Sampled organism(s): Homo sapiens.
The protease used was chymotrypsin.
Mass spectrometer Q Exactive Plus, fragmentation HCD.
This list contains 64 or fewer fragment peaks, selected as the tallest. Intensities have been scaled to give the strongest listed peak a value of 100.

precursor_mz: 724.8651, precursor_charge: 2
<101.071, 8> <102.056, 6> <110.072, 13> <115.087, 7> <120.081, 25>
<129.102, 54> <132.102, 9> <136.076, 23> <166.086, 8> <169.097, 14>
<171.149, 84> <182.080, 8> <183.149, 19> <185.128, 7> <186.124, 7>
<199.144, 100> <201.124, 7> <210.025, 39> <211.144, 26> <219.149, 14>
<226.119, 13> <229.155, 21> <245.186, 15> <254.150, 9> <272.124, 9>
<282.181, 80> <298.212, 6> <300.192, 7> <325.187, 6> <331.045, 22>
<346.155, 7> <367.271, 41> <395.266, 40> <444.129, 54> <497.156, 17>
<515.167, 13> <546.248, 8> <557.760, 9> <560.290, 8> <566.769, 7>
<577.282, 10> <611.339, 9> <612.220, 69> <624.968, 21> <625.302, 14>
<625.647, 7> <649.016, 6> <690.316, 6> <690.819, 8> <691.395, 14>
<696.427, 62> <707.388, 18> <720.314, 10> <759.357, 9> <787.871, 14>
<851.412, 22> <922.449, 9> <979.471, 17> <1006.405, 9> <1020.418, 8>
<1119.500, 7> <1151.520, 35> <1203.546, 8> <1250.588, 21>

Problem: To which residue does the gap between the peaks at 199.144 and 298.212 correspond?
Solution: With a residue mass of 99.068, valine (V) matches the gap of 99.068.

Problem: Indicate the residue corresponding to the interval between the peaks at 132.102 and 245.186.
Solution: Here the gap is 113.084, a match for leucine or isoleucine (L/I) with its residue mass of 113.084.

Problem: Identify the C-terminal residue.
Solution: Leucine or isoleucine (L/I)

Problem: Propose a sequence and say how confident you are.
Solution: VVVGDGAC[+57.0215]GKTC[+57.0215]LL
ID confidence: very strong, 99%

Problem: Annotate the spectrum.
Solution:
132.102  y1
171.149  a2
199.144  b2
245.186  y2
272.124  internal VGD
298.212  b3
346.155  internal C[+57.0215]GK
851.412  y7
922.449  y8
979.471  y9
1151.520  y11
1250.588  y12

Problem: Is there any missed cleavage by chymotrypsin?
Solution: 1 missed, following L13.

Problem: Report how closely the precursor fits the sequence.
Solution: Referenced to the computed m/z of 724.8654, the error is -0.5 ppm.

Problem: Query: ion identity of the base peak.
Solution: That peak, m/z 199.144, is b2: the first 2 residues (VV), charge 1+.